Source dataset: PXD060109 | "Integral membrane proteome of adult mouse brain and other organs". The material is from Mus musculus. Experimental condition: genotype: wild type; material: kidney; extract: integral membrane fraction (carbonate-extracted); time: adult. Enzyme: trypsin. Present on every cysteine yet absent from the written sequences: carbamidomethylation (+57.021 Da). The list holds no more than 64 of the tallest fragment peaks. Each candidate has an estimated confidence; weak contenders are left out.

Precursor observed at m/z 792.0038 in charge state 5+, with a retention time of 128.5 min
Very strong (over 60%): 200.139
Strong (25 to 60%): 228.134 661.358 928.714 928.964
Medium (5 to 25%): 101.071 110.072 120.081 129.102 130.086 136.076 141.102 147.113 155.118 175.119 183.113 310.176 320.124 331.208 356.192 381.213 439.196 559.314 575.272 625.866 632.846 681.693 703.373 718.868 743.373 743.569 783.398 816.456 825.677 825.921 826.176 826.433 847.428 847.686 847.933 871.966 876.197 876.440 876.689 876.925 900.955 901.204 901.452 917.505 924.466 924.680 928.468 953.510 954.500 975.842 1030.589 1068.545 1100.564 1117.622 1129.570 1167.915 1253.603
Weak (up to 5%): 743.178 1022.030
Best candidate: NIQVDSPYDISRAPDELHYTYLDTFGRPVIVAYK (high, 90%)
PTMs: none; Formula: C181H271N45O55; Precursor mass error: +0.9 ppm; Protein: Dolichyl-diphosphooligosaccharide--protein glycosyltransferase subunit 1 (Rpn1, Q91YQ5); Position in protein: 381-414; Measured neutral mass: 3954.983 Da
Fragment assignments:
mz,ion
200.139,a2
228.134,b2
136.076,imm(Y)
953.510,y16 2+
356.192,b3
147.113,y1
871.966,y15 2+
625.866,y11 2+
110.072,imm(H)
129.102,y1-H2O
120.081,imm(F)
101.071,imm(Q)
1167.915,y30 3+
1129.570,y29 3+
310.176,y2
1100.564,y28 3+
681.693,y17 3+
381.213,y3
130.086,y1-NH3
1022.030,y17 2+